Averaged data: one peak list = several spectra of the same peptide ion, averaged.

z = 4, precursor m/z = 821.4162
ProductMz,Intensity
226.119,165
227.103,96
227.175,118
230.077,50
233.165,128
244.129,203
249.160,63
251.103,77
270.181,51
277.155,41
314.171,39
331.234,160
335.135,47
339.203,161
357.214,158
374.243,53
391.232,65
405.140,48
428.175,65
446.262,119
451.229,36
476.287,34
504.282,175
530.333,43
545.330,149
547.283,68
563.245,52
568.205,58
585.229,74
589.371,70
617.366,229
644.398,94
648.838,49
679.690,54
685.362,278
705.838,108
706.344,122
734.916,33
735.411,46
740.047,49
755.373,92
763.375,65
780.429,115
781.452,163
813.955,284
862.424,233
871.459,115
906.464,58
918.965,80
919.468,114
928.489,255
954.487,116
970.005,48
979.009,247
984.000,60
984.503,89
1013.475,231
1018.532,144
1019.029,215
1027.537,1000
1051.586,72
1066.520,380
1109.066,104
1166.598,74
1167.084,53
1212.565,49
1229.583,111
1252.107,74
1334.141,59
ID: DKLFIYGNDYPTNDGTGVRDFIHVVDLAK
Match confidence: 99%
Other possibilities: none found
Chemical formula: C149H224N38O46 | Explained intensity: 73%
Assignments: b2-H2O at 226.119 | b2-NH3 at 227.103 | int. ND at 230.077 | b2 at 244.129 | int. IY-CO at 249.160 | int. IY at 277.155 | int. VVD at 314.171 | y3 at 331.234 | int. YGN at 335.135 | b3-H2O at 339.203 | b3 at 357.214 | int. LFI at 374.243 | y7^2 at 391.232 | int. PTND at 428.175 | y4 at 446.262 | int. HVVD at 451.229 | a4 at 476.287 | b4 at 504.282 | y5 at 545.330 | a5 at 589.371 | b5 at 617.366 | y6 at 644.398 | y19^3 at 685.362 | b12-NH3^2 at 705.838 | b12-NH3^2 iso1 at 706.344 | y13^2 at 734.916 | y13^2 iso1 at 735.411 | b6 at 780.429 | y7 at 781.452 | y15^2 at 813.955 | y16^2 at 871.459 | y17^2 at 928.489 | y18-H2O^2 at 970.005 | y18^2 at 979.009 | y19-H2O^2 at 1018.532 | y19-NH3^2 at 1019.029 | y19^2 at 1027.537 | b9 at 1066.520 | y20^2 at 1109.066 | b10-NH3 at 1212.565 | b10 at 1229.583 | y23^2 at 1252.107

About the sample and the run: In terms of species, the sample is from Escherichia coli. Fragmentation: HCD.